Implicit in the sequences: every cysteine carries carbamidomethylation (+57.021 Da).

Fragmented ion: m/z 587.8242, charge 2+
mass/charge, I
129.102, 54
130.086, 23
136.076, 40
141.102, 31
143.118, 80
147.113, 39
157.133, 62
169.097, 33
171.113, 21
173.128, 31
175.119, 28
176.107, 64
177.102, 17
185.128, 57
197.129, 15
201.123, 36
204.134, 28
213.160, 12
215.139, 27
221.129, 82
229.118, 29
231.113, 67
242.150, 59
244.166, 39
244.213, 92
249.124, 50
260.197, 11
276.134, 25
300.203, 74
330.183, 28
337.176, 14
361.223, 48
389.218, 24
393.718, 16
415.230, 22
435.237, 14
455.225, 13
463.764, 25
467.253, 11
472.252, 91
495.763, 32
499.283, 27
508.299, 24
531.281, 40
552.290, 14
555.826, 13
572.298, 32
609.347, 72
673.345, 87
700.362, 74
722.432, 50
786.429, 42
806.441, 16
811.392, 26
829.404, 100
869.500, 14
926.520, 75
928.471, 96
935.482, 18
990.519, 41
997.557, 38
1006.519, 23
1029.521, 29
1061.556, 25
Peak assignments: 175.119 y1, 435.237 y3, 572.298 y4, 673.345 y5, 337.176 y5(2+), 786.429 y6, 393.718 y6(2+), 467.253 y7(2+), 990.519 y8, 495.763 y8(2+), 1061.556 y9, 531.281 y9(2+), 185.128 b2, 242.150 b3, 389.218 b4, 508.299 y4-CH4SO, 609.347 y5-CH4SO, 722.432 y6-CH4SO, 869.500 y7-CH4SO, 926.520 y8-CH4SO, 463.764 y8-CH4SO(2+), 997.557 y9-CH4SO, 499.283 y9-CH4SO(2+), 157.133 a2, 361.223 a4, 555.826 p-CH4SO(2+), 276.134 internal AGF
Possible peptides:
  IAGFITHLM(ox)R	0.99
Modifications: oxidation on M9 | Precursor mass error: +0.8 ppm | Matched intensity: 39%
Probable co-eluting peptide: FTVELDGPNGK, charge 2, m/z 588.80; its peaks: 147.113 y1, 204.134 y2, 249.124 b2, 415.230 y4, 472.252 y5, 700.362 y7, 829.404 y8, 928.471 y9, 1029.521 y10

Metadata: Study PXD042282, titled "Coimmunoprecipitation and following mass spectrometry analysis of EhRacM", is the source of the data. Organism(s): Entamoeba histolytica HM-1:IMSS. Conditions of this sample: strain: HM-1:IMSS; material: trophozoites; genotype: empty vector (pEhEx-HA mock); treatment: DSP crosslinking; medium: BIS medium; extract: anti-HA co-immunoprecipitation eluate. Digestion of the proteins employed trypsin. MS used: Orbitrap Fusion Lumos.